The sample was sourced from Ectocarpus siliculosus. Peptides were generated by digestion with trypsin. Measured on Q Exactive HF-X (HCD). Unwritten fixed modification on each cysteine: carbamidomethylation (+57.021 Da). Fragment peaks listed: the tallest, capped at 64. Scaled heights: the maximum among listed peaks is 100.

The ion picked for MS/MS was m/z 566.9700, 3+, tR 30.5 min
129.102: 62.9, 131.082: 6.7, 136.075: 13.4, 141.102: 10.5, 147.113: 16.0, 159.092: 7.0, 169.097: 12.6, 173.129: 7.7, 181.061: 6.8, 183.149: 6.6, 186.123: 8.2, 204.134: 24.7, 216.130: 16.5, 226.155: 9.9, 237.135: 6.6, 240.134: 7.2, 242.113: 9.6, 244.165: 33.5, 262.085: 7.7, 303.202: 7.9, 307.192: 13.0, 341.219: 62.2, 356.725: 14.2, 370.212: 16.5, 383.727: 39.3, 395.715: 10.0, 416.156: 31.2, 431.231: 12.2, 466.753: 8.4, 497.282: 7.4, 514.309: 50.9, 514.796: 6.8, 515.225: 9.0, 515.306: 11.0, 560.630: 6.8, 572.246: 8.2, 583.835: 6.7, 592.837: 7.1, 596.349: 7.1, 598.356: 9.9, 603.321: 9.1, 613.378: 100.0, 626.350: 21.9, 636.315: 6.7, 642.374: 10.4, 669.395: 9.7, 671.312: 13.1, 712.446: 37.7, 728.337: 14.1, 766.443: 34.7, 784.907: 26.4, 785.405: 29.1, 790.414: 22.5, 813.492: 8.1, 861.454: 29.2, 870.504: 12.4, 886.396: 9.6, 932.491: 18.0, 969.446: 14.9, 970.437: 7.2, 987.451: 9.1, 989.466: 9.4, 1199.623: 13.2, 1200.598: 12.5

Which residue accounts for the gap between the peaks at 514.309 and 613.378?
For a gap of 99.069, the match is valine (V), with residue mass 99.068.

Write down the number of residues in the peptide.
The peptide has 16 residues.

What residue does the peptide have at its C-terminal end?
Lysine, K.

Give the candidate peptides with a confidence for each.
* YDHVGVGTGTVVNRPK | firm, 99%

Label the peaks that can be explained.
* 129.10 = y1-H2O+
* 136.08 = imm(Y)
* 147.11 = y1+
* 226.16 = y2-H2O+
* 237.14 = internal-HV
* 244.17 = y2+
* 307.19 = y5++
* 356.73 = y6++
* 416.16 = b3+
* 497.28 = y4-NH3+
* 514.31 = y4+
* 514.80 = y10++
* 515.23 = b4+
* 572.25 = b5+
* 583.84 = y12-H2O++
* 592.84 = y12++
* 596.35 = y5-NH3+
* 613.38 = y5+
* 642.37 = y13++
* 671.31 = b6+
* 712.45 = y6+
* 728.34 = b7+
* 813.49 = y7+
* 886.40 = b9+
* 969.45 = b10-H2O+
* 987.45 = b10+

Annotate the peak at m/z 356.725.
The annotation at m/z 356.725 is y6++, which stands for the last 6 residues (VVNRPK), charge 2+.

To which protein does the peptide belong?
Geranylgeranyl diphosphate reductase, chloroplastic (GGR, D7FRX5), residues 269 to 284.